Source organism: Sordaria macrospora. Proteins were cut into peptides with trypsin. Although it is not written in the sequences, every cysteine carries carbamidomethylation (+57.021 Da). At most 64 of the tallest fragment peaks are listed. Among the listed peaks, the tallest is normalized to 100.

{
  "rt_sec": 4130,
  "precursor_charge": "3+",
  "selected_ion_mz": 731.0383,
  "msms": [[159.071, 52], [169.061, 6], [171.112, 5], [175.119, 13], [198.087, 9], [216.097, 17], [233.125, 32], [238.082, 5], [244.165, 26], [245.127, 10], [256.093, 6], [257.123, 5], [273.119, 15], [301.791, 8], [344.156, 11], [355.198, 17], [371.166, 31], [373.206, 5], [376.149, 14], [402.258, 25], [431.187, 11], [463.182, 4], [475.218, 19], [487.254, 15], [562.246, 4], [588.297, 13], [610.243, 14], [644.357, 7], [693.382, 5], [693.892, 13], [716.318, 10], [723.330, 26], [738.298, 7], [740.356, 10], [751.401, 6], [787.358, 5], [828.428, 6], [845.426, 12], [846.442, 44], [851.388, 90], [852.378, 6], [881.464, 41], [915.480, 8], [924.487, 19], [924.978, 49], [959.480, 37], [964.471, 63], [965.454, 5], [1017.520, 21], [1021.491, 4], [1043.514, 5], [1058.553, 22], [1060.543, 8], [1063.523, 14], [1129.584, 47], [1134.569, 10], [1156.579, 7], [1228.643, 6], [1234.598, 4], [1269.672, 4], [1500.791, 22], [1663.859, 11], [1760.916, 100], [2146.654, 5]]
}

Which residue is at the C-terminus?
That is arginine (R).

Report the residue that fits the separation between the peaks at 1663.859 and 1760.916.
The distance between the peaks is 97.057, which fits the residue mass of proline (P), 97.053.

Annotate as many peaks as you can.
175.119: y1, 198.087: b3-H2O, 216.097: b3, 257.123: internal-AGQ, 273.119: internal-GQS, 344.156: b4, 376.149: internal-PYD, 402.258: y3, 431.187: b5, 463.182: internal-SPYD, 475.218: internal-PYDV, 693.382: y12²⁺, 828.428: y7-H2O, 846.442: y7, 915.480: y16-H2O²⁺, 924.487: y16²⁺, 1043.514: y9-NH3, 1060.543: y9, 1156.579: y10-NH3, 1269.672: y11-NH3, 1500.791: y13, 1663.859: y14, 1760.916: y15

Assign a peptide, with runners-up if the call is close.
SAGQSPYDVIIVDSIEDARR (0.99)
Likely interfering peptide: IEHDDIQIVAVNDPFIEPK, charge 3, m/z 731.38; its peaks: 244.165: y2, 373.206: y3, 610.243: b5, 723.330: b6, 851.388: b7, 959.480: y8, 964.471: b8, 1058.553: y9, 1129.584: y10